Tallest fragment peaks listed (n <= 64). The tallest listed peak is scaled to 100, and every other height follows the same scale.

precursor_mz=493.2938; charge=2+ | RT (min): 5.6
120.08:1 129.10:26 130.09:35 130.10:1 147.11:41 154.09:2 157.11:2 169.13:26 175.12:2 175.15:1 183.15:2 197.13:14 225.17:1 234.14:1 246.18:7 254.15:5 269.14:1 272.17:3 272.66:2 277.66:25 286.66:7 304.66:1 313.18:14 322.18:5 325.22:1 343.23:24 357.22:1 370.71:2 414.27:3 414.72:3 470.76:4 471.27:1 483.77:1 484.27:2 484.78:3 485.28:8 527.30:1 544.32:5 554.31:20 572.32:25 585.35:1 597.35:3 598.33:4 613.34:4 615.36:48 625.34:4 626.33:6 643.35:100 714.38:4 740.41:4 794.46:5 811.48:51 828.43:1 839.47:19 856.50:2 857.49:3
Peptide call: RISQSAPVK
ID confidence: firm
Runners-up: none
Molecular formula: C42H76N14O13
Backbone bonds with an ion: 6 of 8
From protein: Transcriptional coactivator YAP1 (YAP1, P46937)
Protein positions: 272-280
Precursor neutral mass: 984.573 Da
Cleavage: one end was not made by the enzyme
Ions assigned: 147.11 y1; 246.18 y2; 343.23 y3; 414.27 y4; 357.22 b3; 485.28 b4; 572.32 b5; 286.66 b5(2+); 643.35 b6; 322.18 b6(2+); 740.41 b7; 370.71 b7(2+); 839.47 b8; 129.10 y1-H2O; 130.09 y1-NH3; 325.22 y3-H2O; 234.14 b4-H2O(2+); 554.31 b5-H2O; 277.66 b5-H2O(2+); 625.34 b6-H2O; 626.33 b6-NH3; 313.18 b6-H2O(2+); 544.32 a5; 615.36 a6; 811.48 a8; 484.78 precursor-NH3(2+); 169.13 int PV-CO; 197.13 int PV

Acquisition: Origin (species): Homo sapiens. Experimental condition: strain: HEK293T; material: cells; genotype: Flag-YAP with HA-TAK1 kinase-dead overexpression; extract: anti-Flag immunoprecipitate (YAP). For digestion, trypsin was used. Data were collected with HCD fragmentation on LTQ Orbitrap Elite.